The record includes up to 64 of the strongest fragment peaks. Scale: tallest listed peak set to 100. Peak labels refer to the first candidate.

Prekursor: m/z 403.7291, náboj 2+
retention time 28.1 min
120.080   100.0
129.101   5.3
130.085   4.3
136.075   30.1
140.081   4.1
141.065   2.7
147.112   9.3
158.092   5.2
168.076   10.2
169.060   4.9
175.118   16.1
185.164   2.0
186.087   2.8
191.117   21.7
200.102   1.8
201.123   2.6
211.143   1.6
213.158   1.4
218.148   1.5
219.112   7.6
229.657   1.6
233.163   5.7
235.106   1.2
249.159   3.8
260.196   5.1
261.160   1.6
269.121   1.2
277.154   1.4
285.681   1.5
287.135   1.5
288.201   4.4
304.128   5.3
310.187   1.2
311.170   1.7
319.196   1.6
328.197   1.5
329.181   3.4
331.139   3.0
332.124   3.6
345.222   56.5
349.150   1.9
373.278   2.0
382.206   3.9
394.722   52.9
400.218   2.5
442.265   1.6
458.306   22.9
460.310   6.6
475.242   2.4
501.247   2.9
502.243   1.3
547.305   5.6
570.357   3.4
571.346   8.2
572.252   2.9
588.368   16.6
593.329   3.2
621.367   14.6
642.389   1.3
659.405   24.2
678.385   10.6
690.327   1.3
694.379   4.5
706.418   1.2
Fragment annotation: 345.222 y(3), 394.722 prec-H2O++, 136.075 immonium Y, 458.306 y(4), 175.118 y(1), 621.367 y(5), 678.385 y(6), 168.076 b(2)-H2O, 158.092 a(2), 169.060 b(2)-NH3, 288.201 y(2), 249.159 internal YL-CO, 332.124 b(3)-NH3, 331.139 b(3)-H2O, 501.247 b(5)-H2O, 186.087 b(2), 349.150 b(3), 229.657 y(4)++, 328.197 y(3)-NH3, 277.154 internal YL
Shortlist: {"QGYLGLR": "99%"}
Elemental formula: C36H59N11O10 | Calculated monoisotopic mass: 805.4446 Da | Backbone bonds with an ion: 6 of 6 | Organism: Caenorhabditis elegans | Order not fixed by the main ion series: none

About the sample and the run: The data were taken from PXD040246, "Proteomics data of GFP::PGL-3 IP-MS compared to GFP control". The origin of the sample is Caenorhabditis elegans. The sample: material: embryos; treatment: heat stress (26 °C); extract: GFP-Trap immunoprecipitation. The enzyme used for digestion was trypsin. Instrument and fragmentation method: Orbitrap Exploris 480, HCD.